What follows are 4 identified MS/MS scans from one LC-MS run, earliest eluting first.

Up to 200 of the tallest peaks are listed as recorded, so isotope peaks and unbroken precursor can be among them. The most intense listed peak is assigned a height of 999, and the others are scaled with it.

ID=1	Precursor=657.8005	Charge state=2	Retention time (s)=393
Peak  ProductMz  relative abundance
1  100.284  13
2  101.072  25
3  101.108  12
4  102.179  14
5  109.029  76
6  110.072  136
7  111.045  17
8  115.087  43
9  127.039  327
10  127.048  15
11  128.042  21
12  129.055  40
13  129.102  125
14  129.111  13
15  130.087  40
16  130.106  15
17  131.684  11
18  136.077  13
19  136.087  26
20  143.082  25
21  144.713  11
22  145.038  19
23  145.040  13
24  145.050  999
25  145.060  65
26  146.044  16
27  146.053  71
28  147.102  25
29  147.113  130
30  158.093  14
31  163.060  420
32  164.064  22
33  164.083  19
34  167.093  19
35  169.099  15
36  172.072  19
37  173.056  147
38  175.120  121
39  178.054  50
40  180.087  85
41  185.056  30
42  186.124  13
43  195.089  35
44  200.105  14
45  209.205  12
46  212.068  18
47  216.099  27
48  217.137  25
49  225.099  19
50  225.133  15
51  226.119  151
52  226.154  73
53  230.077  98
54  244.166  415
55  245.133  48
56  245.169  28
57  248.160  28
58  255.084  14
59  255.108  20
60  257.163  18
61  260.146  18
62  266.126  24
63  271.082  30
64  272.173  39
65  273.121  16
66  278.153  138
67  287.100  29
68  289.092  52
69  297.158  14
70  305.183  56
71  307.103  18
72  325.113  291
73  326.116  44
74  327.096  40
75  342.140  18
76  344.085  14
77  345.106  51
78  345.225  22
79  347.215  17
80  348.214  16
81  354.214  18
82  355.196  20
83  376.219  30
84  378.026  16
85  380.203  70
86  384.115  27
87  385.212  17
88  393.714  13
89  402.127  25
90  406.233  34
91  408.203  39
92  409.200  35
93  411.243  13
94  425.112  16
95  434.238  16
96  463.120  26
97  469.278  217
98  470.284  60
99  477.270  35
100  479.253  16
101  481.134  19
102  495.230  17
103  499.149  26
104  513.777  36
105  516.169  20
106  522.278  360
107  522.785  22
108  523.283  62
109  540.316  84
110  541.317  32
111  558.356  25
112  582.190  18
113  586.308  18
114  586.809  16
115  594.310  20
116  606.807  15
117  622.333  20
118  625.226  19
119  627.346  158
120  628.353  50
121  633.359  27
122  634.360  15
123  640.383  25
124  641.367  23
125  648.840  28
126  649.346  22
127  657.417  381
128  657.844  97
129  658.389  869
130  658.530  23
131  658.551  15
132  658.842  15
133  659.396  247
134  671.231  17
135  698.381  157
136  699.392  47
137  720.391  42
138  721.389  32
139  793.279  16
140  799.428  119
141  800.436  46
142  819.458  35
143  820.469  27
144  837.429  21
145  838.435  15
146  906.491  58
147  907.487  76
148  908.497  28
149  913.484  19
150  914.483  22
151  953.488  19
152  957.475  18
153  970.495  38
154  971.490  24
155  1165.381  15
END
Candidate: DGGDGNTASAPQPK
Assignment confidence: 0.99
Lower-ranked matches: none
Calculated monoisotopic mass: 1313.5848 Da | Bond coverage: 11 of 13 | Species: Chlamydomonas reinhardtii
Explained peaks: {"101.072": "immonium Q", "101.108": "immonium K", "129.102": "y1-H2O", "130.087": "y1-NH3", "130.106": "y1-H2O M+1", "145.060": "a2", "147.113": "y1", "173.056": "b2", "212.068": "b3-H2O", "226.154": "y2-H2O", "230.077": "b3", "244.166": "y2", "245.169": "y2 M+1", "255.108": "internal GNT-H2O", "273.121": "internal GNT", "287.100": "internal DGN", "297.158": "internal APQ", "327.096": "b4-H2O", "345.106": "b4", "354.214": "y3-H2O", "355.196": "y3-NH3", "384.115": "b5-H2O", "402.127": "b5", "469.278": "y4", "470.284": "y4 M+1", "516.169": "b6", "540.316": "y5", "541.317": "y5 M+1", "627.346": "y6", "628.353": "y6 M+1", "671.231": "b8-NH3", "698.381": "y7", "799.428": "y8", "800.436": "y8 M+1", "913.484": "y9", "914.483": "y9 M+1", "970.495": "y10", "971.490": "y10 M+1"}

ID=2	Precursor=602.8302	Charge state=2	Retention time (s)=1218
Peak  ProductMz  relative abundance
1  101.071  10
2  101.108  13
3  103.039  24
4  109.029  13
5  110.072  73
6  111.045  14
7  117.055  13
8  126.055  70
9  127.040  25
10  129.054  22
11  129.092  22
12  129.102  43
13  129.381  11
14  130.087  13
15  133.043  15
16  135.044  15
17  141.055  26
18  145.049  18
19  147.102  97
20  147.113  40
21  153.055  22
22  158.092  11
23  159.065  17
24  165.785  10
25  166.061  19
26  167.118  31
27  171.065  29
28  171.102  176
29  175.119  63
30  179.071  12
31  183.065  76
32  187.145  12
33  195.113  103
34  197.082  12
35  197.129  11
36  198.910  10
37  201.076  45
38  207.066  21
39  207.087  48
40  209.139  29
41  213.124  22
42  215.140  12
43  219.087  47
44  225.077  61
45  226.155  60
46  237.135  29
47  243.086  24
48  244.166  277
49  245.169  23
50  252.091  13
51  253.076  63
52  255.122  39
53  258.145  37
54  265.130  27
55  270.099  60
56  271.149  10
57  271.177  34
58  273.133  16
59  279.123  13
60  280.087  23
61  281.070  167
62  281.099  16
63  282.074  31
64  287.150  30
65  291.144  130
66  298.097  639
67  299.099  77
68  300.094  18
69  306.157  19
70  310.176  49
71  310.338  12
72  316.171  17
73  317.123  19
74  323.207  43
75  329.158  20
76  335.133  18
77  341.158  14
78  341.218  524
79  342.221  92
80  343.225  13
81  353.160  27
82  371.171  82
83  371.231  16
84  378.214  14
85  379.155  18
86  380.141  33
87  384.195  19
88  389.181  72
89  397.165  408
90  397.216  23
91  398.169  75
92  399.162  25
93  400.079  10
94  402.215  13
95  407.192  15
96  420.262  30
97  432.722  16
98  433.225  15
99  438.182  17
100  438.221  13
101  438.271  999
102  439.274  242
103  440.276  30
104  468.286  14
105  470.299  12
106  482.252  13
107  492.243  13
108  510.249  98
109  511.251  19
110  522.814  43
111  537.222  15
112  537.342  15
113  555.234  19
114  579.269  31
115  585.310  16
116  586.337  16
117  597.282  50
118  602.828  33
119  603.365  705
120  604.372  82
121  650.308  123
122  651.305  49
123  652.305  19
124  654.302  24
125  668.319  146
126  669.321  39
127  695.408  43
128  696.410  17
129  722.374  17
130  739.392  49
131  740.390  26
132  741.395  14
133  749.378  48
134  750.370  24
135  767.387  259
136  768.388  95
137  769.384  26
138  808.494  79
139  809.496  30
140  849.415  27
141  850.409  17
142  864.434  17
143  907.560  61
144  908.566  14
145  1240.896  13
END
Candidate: C(cam)HVISAVPPPK
Assignment confidence: 0.99
Lower-ranked matches: none
Calculated monoisotopic mass: 1203.6434 Da | Bond coverage: 10 of 10 | Species: Chlamydomonas reinhardtii
Explained peaks: {"101.108": "immonium K", "110.072": "immonium H", "129.102": "y1-H2O", "130.087": "y1-NH3", "133.043": "a1", "147.113": "y1", "167.118": "internal PP-CO", "195.113": "internal PP", "197.129": "internal VP", "209.139": "internal HV-CO", "226.155": "y2-H2O", "237.135": "internal HV", "244.166": "y2", "245.169": "y2 M+1", "258.145": "internal SAV", "270.099": "a2", "280.087": "b2-H2O", "298.097": "b2", "299.099": "b2 M+1", "323.207": "y3-H2O", "341.218": "y3", "342.221": "y3 M+1", "343.225": "y3 M+2", "371.231": "internal VISA", "379.155": "b3-H2O", "384.195": "b7++", "397.165": "b3", "398.169": "b3 M+1", "420.262": "y4-H2O", "432.722": "b8++", "433.225": "b8++ M+1", "438.271": "y4", "439.274": "y4 M+1", "440.276": "y4 M+2", "482.252": "a4", "492.243": "b4-H2O", "510.249": "b4", "511.251": "b4 M+1", "522.814": "y10++", "537.342": "y5", "579.269": "b5-H2O", "597.282": "b5", "602.828": "parent++", "650.308": "b6-H2O", "651.305": "b6-H2O M+1", "652.305": "b6-H2O M+2", "668.319": "b6", "669.321": "b6 M+1", "695.408": "y7", "696.410": "y7 M+1", "739.392": "a7", "740.390": "a7 M+1", "741.395": "a7 M+2", "749.378": "b7-H2O", "767.387": "b7", "768.388": "b7 M+1", "808.494": "y8", "809.496": "y8 M+1", "864.434": "b8", "907.560": "y9", "908.566": "y9 M+1"}

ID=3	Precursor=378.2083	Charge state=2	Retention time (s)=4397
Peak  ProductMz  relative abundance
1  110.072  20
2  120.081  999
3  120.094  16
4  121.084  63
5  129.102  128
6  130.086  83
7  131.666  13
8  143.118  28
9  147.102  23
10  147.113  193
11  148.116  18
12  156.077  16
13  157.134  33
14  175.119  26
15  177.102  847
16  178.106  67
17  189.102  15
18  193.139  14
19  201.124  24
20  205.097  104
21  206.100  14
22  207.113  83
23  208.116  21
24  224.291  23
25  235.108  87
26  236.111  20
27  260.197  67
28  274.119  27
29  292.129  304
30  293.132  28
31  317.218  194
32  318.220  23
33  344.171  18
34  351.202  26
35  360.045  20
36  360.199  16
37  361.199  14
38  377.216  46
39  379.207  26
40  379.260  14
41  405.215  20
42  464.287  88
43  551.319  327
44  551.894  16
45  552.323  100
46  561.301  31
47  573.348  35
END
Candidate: GFSFGLK
Assignment confidence: 0.99
Lower-ranked matches: none
Calculated monoisotopic mass: 754.4014 Da | Bond coverage: 5 of 6 | Species: Chlamydomonas reinhardtii
Explained peaks: {"120.081": "immonium F", "121.084": "immonium F M+1", "129.102": "y1-H2O", "130.086": "y1-NH3", "147.113": "y1", "148.116": "y1 M+1", "177.102": "a2", "178.106": "a2 M+1", "205.097": "b2", "206.100": "b2 M+1", "207.113": "internal FS-CO", "208.116": "internal FS-CO M+1", "235.108": "internal FS", "236.111": "internal FS M+1", "260.197": "y2", "274.119": "b3-H2O", "292.129": "b3", "293.132": "b3 M+1", "317.218": "y3", "318.220": "y3 M+1", "405.215": "internal SFGL", "464.287": "y4", "551.319": "y5", "552.323": "y5 M+1"}

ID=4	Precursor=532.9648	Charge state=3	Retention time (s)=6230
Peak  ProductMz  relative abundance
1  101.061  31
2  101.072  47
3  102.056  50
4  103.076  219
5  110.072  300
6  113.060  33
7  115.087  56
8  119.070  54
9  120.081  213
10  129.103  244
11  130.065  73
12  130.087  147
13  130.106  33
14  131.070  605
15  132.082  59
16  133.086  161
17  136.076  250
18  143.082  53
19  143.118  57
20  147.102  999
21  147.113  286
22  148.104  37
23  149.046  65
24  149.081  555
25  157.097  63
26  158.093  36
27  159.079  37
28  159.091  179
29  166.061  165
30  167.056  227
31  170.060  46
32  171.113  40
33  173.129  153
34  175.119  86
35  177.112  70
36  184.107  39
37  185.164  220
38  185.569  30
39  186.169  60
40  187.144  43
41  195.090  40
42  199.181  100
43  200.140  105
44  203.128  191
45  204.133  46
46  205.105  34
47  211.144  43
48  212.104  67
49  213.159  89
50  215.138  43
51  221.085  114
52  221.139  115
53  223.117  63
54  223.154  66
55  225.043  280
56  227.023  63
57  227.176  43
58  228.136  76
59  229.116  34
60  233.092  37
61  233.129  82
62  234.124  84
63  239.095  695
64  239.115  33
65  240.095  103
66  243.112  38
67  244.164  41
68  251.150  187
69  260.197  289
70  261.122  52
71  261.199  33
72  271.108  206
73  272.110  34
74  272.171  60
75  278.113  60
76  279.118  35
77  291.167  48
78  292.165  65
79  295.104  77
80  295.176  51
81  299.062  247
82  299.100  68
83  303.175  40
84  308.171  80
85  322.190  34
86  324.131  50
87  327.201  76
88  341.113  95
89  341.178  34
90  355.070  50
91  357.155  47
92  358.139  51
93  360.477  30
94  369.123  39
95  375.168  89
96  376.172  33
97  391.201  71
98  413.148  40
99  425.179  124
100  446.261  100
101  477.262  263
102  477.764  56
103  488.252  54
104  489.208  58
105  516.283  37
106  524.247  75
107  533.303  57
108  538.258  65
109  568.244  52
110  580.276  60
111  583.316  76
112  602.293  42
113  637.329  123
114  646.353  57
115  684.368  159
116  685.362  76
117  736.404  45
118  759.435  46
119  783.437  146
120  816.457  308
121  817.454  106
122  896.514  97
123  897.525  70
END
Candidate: NPYNLVIVTHADIK
Assignment confidence: 0.99
Lower-ranked matches: none
Calculated monoisotopic mass: 1595.8671 Da | Bond coverage: 11 of 13 | Species: Chlamydomonas reinhardtii
Explained peaks: {"110.072": "immonium H", "129.103": "y1-H2O", "130.087": "y1-NH3", "130.106": "y1-H2O M+1", "136.076": "immonium Y", "147.113": "y1", "184.107": "a2", "212.104": "b2", "260.197": "y2", "261.199": "y2 M+1", "292.165": "y5++", "357.155": "b3-H2O", "358.139": "b3-NH3", "375.168": "b3", "376.172": "b3 M+1", "446.261": "y4", "489.208": "b4", "583.316": "y5", "602.293": "b5", "684.368": "y6", "783.437": "y7", "896.514": "y8", "897.525": "y8 M+1"}

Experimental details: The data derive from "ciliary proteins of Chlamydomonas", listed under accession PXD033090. Organism: Chlamydomonas reinhardtii. Recorded for this sample: strain: 21gr (CC-1690, mt+); genotype: wild type; material: cilia. Enzyme used for proteolysis: trypsin. Which instrument and fragmentation? Q Exactive HF and HCD.